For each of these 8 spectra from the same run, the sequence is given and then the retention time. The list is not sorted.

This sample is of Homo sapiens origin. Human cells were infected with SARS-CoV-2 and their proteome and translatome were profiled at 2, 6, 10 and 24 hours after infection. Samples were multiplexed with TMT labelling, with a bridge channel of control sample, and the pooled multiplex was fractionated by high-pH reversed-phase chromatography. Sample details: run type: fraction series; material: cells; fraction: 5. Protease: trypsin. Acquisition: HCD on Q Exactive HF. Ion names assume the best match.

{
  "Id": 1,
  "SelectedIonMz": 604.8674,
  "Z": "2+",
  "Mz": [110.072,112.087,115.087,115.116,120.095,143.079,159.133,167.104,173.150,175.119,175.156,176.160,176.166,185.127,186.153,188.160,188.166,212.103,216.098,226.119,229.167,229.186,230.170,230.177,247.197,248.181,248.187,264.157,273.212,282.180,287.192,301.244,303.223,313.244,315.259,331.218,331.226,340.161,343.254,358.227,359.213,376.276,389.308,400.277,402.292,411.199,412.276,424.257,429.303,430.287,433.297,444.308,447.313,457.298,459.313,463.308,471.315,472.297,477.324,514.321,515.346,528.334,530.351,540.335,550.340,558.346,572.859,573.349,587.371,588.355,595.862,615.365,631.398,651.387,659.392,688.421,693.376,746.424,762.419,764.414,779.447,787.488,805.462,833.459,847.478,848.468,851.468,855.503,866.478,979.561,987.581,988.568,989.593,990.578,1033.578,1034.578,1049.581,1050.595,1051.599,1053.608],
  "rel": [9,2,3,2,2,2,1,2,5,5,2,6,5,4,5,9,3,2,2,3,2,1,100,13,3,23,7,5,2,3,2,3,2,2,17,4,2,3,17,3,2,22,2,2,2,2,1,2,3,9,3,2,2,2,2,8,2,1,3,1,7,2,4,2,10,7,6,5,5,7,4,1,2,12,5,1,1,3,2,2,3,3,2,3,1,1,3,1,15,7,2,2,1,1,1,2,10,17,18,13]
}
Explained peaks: 230.170 cleaved tag, 315.259 a1, 343.254 b1, 376.276 y1, 402.292 a2, 412.276 b2-H2O, 430.287 b2, 463.308 y2, 530.351 a3, 540.335 b3-H2O, 550.340 y3, 558.346 b3, 595.862 precursor-H2O 2+, 631.398 a4, 651.387 y4, 659.392 b4, 746.424 b5, 762.419 y5-NH3, 779.447 y5, 805.462 a6, 833.459 b6, 848.468 y6-H2O, 866.478 y6
Potential peptides: {"(tmt)-LSQTSSK(tmt)": "secure, 98%"}
RT: 21.2 min

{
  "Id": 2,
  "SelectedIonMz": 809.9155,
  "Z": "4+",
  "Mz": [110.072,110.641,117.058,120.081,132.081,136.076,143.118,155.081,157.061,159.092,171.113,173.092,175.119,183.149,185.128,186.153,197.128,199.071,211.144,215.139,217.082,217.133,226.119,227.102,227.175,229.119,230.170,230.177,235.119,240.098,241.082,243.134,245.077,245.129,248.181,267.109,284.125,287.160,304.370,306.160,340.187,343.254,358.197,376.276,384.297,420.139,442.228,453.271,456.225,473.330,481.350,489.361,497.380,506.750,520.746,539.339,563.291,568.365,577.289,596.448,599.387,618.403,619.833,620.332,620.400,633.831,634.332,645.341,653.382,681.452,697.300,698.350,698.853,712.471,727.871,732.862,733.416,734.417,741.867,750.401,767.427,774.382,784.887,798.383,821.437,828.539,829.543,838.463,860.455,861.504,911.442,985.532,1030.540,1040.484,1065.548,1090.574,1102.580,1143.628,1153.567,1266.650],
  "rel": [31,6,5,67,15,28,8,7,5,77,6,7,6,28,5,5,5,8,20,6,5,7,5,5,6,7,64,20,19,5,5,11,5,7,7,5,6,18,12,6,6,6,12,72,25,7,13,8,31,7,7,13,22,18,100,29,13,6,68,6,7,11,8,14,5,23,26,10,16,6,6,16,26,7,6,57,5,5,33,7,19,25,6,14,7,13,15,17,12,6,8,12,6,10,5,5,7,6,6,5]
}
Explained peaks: 110.072 immonium H, 120.081 immonium F, 136.076 immonium Y, 159.092 immonium W, 183.149 int. PL-CO, 199.071 int. ES-H2O, 211.144 int. PL, 215.139 int. EL-CO, 217.082 int. ES, 227.175 int. LI, 230.170 cleaved tag, 243.134 int. EL, 267.109 int. EH, 376.276 y1, 453.271 int. PLLE, 456.225 b6 2+, 520.746 b7 2+, 539.339 y2, 577.289 b8 2+, 633.831 b9 2+, 634.332 b9 2+ 13C, 645.341 b4, 653.382 y3, 698.350 b10 2+, 698.853 y9-NH3 2+, 732.862 b11-H2O 2+, 741.867 b11 2+, 750.401 y4-NH3, 767.427 y4, 774.382 b5, 798.383 b12-H2O 2+, 821.437 y5-NH3, 838.463 y5, 911.442 b6, 985.532 y6, 1040.484 b7, 1090.574 y16-NH3 2+, 1153.567 b8, 1266.650 b9
Potential peptides: {"(tmt)-ETGQEHELIESMPLLEWFANNYK(tmt)": "secure, 99%"}
RT: 127.2 min

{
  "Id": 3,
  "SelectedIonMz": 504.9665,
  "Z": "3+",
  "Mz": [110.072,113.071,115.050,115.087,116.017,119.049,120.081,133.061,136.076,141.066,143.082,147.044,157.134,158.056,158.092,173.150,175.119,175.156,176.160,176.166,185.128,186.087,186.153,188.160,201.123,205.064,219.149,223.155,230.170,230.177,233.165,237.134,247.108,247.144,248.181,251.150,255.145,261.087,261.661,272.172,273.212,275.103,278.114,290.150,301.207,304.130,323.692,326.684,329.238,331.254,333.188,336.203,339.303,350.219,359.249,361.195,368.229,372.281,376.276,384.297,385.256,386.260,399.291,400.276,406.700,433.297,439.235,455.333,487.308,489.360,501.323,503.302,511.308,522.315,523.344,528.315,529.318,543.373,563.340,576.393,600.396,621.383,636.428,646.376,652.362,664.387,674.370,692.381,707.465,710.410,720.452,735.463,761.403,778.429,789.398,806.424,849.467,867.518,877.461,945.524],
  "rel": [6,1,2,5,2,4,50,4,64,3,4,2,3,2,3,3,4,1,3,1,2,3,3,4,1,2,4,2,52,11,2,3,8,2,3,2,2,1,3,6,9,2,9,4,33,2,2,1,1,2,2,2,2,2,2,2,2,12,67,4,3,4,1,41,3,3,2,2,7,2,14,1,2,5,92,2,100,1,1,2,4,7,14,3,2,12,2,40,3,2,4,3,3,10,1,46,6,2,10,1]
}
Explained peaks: 120.081 immonium F, 136.076 immonium Y, 157.134 int. AL-CO, 158.092 int. NA-CO, 185.128 int. AL, 186.087 int. NA, 230.170 cleaved tag, 273.212 a1, 278.114 int. YN, 301.207 b1, 359.249 y1-NH3, 372.281 a2, 376.276 y1, 400.276 b2, 501.323 a3, 511.308 b3-H2O, 523.344 y2, 529.318 b3, 636.428 y3, 664.387 a4, 674.370 b4-H2O, 692.381 b4, 707.465 y4, 778.429 a5, 789.398 b5-NH3, 806.424 b5, 849.467 a6, 877.461 b6
Potential peptides: {"(tmt)-AVEYNALFK(tmt)": "secure, 99%"}
RT: 86.3 min

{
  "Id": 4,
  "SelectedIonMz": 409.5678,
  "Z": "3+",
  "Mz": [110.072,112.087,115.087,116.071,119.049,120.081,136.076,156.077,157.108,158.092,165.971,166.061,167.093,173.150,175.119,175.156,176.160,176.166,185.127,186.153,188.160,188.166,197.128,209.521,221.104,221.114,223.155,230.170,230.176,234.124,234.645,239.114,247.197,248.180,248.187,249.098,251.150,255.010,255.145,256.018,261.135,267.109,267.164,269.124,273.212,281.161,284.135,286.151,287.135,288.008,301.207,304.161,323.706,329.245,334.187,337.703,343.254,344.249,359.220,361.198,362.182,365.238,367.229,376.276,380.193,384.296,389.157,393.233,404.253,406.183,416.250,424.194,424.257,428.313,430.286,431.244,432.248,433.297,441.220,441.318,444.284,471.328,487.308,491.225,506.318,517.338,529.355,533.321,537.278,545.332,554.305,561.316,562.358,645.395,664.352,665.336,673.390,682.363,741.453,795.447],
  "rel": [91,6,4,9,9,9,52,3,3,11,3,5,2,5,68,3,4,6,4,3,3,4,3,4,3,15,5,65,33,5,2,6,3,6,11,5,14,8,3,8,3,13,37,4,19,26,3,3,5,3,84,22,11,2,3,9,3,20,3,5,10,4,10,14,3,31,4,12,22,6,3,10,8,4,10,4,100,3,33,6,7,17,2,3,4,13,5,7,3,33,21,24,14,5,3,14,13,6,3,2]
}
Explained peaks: 110.072 immonium H, 112.087 immonium R-NH3, 157.108 y1-H2O, 158.092 y1-NH3, 175.119 y1, 221.114 y3 2+, 223.155 int. LH-CO, 230.170 cleaved tag, 239.114 int. HE-CO, 249.098 int. HE-H2O, 251.150 int. LH, 267.109 int. HE, 273.212 a1, 286.151 y2-H2O, 287.135 y2-NH3, 301.207 b1, 304.161 y2, 362.182 int. LHE-H2O, 380.193 int. LHE, 404.253 a2, 424.194 y3-NH3, 432.248 b2, 441.220 y3, 517.338 a3, 537.278 y4-NH3, 545.332 b3, 554.305 y4, 645.395 a4, 664.352 y5-H2O, 665.336 y5-NH3, 673.390 b4, 682.363 y5, 795.447 y6
Potential peptides: {"(tmt)-AMLQLHER": "secure, 99%"}
RT: 33.3 min

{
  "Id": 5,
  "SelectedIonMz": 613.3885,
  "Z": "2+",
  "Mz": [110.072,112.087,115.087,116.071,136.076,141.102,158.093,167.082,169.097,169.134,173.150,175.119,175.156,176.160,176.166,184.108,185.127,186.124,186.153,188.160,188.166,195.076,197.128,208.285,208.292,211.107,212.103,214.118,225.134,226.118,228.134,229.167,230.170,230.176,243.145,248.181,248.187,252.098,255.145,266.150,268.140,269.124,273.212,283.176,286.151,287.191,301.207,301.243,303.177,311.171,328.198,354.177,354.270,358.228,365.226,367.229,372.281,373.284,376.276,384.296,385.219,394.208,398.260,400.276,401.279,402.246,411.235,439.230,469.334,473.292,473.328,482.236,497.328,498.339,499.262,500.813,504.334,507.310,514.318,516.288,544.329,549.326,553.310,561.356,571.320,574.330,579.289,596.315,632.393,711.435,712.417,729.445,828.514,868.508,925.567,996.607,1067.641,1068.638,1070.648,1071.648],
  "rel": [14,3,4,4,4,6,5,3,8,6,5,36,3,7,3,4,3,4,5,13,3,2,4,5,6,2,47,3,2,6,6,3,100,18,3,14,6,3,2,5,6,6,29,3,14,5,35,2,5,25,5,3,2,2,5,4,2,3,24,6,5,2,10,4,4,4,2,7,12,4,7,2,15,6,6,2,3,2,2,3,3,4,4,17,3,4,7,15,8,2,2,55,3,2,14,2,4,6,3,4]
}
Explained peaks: 226.118 int. PAG, 230.170 cleaved tag, 273.212 a1, 301.207 b1, 354.177 int. PAGQ, 365.226 y5 2+, 376.276 y1, 398.260 b2, 469.334 a3, 497.328 b3, 504.334 y2, 544.329 y3-NH3, 561.356 y3, 632.393 y4, 712.417 y5-NH3, 729.445 y5, 828.514 y6, 925.567 y7
Potential peptides: {"(tmt)-APVPAGQK(tmt)": "secure, 99%"}
RT: 28.9 min

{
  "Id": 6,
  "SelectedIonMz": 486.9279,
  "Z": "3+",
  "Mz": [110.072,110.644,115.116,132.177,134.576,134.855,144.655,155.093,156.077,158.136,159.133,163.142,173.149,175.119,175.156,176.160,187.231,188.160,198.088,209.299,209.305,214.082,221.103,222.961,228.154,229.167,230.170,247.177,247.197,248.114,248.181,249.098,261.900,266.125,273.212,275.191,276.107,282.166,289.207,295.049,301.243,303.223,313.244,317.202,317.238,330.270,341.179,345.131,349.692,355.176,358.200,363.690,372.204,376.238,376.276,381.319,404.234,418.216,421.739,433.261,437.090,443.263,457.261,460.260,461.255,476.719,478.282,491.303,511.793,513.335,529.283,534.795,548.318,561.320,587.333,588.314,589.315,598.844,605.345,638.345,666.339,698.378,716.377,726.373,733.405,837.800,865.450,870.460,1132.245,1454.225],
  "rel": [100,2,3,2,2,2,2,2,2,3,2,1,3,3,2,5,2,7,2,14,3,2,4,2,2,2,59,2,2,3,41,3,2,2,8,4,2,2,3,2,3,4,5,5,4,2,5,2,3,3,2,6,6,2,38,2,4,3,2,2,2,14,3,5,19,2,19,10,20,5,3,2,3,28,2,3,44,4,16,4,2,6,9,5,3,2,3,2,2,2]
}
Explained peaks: 110.072 immonium H, 230.170 cleaved tag, 266.125 int. QH, 289.207 a1, 317.202 b1, 355.176 b5-NH3 2+, 358.200 y4-H2O 2+, 363.690 b5 2+, 376.238 a2, 376.276 y1, 404.234 b2, 433.261 a3, 461.255 b3, 491.303 y2, 561.320 a4, 587.333 y3-H2O, 588.314 y3-NH3, 589.315 b4, 605.345 y3, 698.378 a5, 716.377 y4-NH3, 726.373 b5, 733.405 y4, 870.460 y5
Potential peptides: {"(tmt)-SSGQHQNDK(tmt)": "secure, 99%"}
RT: 8.1 min

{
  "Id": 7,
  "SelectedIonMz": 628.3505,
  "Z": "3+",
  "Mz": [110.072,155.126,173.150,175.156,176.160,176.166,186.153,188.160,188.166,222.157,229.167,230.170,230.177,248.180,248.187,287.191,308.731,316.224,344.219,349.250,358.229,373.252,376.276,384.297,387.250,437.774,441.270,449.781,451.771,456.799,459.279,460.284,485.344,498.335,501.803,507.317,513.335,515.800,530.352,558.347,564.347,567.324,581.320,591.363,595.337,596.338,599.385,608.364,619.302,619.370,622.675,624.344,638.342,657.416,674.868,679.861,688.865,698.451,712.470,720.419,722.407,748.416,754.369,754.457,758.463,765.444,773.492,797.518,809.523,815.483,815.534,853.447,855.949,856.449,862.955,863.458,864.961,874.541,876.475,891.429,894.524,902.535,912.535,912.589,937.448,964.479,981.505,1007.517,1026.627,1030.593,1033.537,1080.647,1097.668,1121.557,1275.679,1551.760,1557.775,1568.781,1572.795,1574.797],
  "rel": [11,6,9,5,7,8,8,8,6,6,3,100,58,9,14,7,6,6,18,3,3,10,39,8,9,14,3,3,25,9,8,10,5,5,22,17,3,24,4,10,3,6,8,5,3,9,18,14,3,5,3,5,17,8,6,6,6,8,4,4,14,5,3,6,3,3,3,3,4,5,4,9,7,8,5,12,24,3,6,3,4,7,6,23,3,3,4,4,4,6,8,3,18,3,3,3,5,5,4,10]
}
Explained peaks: 230.170 cleaved tag, 287.191 b1, 376.276 y1, 387.250 b3 2+, 451.771 b4 2+, 507.317 y2, 515.800 b5 2+, 581.320 b6 2+, 608.364 y3, 622.675 precursor-NH3 3+, 638.342 b7 2+, 679.861 b8-H2O 2+, 688.865 b8 2+, 722.407 y4, 773.492 b3, 853.447 y5, 874.541 a4, 902.535 b4, 964.479 y6-NH3, 981.505 y6, 1030.593 b5, 1275.679 b7
Potential peptides: {"(tmt)-GK(tmt)EEQMNTMK(tmt)": "secure, 99%"}
RT: 30.6 min

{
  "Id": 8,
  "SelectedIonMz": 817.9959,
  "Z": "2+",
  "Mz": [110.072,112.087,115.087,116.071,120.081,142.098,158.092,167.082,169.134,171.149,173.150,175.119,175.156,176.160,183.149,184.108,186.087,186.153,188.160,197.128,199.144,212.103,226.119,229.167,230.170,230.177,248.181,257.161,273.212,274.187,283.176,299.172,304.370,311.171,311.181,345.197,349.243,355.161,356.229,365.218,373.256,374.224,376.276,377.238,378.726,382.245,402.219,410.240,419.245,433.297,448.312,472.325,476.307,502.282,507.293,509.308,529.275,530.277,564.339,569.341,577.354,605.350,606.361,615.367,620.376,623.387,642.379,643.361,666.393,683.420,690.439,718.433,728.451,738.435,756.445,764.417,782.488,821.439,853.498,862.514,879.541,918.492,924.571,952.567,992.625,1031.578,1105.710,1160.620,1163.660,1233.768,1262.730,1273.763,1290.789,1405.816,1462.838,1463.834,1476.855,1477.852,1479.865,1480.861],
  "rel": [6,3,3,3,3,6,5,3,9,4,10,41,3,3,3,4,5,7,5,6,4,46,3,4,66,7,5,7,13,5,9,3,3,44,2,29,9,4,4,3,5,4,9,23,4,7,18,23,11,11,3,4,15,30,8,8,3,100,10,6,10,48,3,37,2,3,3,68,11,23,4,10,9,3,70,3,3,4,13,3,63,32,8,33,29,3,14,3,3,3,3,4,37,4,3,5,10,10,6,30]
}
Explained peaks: 112.087 immonium R-NH3, 158.092 y1-NH3, 169.134 int. PV-CO, 171.149 int. VV-CO, 175.119 y1, 184.108 int. PN-CO, 186.087 int. GQ, 197.128 int. PV, 199.144 int. VV, 212.103 int. PN, 230.170 cleaved tag, 257.161 y2-NH3, 274.187 y2, 299.172 int. GQI, 311.171 int. VPN, 345.197 b1, 356.229 y3-NH3, 373.256 y3, 374.224 a2, 402.219 b2, 410.240 int. VPNV, 472.325 y4, 502.282 a3, 507.293 int. PVPNV, 509.308 int. PNVVV, 530.277 b3, 569.341 y5-NH3, 606.361 int. PVPNVV, 615.367 a4, 643.361 b4, 666.393 y6-NH3, 683.420 y6, 728.451 a5, 738.435 b5-H2O, 756.445 b5, 782.488 y7, 853.498 b6, 862.514 y8-NH3, 879.541 y8, 924.571 a7, 952.567 b7, 992.625 y9, 1105.710 y10, 1163.660 b9, 1233.768 y11, 1262.730 b10, 1273.763 y12-NH3, 1290.789 y12
Potential peptides: {"(tmt)-DGQILPVPNVVVR": "secure, 99%"}
RT: 97.9 min